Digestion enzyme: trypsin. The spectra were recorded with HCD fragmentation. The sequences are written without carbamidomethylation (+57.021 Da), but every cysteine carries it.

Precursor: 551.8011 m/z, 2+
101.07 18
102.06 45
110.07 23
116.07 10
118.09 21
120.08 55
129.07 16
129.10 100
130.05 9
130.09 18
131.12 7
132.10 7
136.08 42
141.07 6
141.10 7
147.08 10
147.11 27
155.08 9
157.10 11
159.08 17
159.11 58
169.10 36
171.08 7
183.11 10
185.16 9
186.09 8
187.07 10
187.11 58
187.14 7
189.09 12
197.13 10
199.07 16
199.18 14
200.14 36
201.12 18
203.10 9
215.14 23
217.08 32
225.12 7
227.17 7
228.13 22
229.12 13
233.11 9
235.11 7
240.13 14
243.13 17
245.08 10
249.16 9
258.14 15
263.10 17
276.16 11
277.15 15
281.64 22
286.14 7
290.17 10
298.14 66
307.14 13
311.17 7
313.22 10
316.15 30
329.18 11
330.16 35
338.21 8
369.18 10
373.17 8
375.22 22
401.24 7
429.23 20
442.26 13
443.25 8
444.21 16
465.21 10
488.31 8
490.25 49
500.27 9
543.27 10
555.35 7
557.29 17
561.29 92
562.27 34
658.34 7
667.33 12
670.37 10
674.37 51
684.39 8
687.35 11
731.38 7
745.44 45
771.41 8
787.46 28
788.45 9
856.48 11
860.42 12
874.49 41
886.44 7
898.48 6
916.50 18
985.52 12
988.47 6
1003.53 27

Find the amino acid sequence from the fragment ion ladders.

Given a precursor m/z of 551.8011 and a charge of 2+, the neutral mass equals 1101.588 Da.

y ions, from the C-terminus, starting at water plus a proton (19.018):
y1 118.09: +99.07 = V
y2 233.11: +115.02 = D
y4 490.25: +257.14 = tentatively E + K, or R + T, order unknown
y5 561.29: +71.04 = A
y6 674.37: +113.08 = L/I
y7 787.46: +113.09 = L/I
y8 916.50: +129.04 = E
y9 1003.53: +87.03 = S
Delta (MH+ - last y): 99.06 = V

Start at 1.007 (a proton) and follow the b series from the N-terminus:
b2 187.11: +186.10 = tentatively S + V, order unknown
b3 316.15: +129.04 = E
b4 429.23: +113.08 = L/I
b? 985.52: +556.29 = an unassigned stretch
Last b ion to MH+ minus water: 99.06 = V

That gives VSELLA[257.14]DV; these steps do not settle the rest. Any L could be I.

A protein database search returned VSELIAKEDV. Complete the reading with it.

Gap 257.14 -> KE (257.138)
Calculated mass 1101.592 Da; observed 1101.588 Da.

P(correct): 99%
Matched peaks: 102.06 -> imm. E; 118.09 -> y1; 159.11 -> a2; 169.10 -> b2-H2O; 187.11 -> b2; 233.11 -> y2; 298.14 -> b3-H2O; 311.17 -> internal-AKE-H2O; 313.22 -> internal-IAK; 316.15 -> b3; 329.18 -> internal-AKE; 330.16 -> internal-SEL; 373.17 -> internal-KED; 401.24 -> a4; 429.23 -> b4; 442.26 -> internal-IAKE; 443.25 -> internal-SELI; 444.21 -> internal-AKED; 490.25 -> y4; 543.27 -> y5-H2O; 561.29 -> y5; 674.37 -> y6; 787.46 -> y7; 898.48 -> y8-H2O; 916.50 -> y8; 985.52 -> b9; 1003.53 -> y9